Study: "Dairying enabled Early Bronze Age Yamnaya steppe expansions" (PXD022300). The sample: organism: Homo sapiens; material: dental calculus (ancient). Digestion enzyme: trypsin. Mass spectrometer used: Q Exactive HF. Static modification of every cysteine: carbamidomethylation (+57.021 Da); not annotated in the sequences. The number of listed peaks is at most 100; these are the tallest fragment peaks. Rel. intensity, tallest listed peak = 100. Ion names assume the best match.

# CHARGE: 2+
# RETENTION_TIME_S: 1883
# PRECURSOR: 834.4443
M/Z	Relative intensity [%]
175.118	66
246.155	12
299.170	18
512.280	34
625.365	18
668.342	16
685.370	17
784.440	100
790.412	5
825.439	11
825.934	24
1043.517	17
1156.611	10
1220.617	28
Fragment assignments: 175.118 y1, 685.370 y5, 784.440 y6, 1043.517 y9, 1156.611 y10, 299.170 b3, 512.280 b6, 625.365 b7, 668.342 y5-17, 825.439 precursor-18^2, 825.934 precursor-17^2
Leading candidate: GIQAAAISGDVPQRER
Match confidence: good, 90%
Monoisotopic mass: 1666.8751 Da | Share of listed intensity explained: 88% | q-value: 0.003 | Observed mass: 1666.874 Da | Residues whose order the peaks leave open: G1-Q3, S8-D10, P12-E15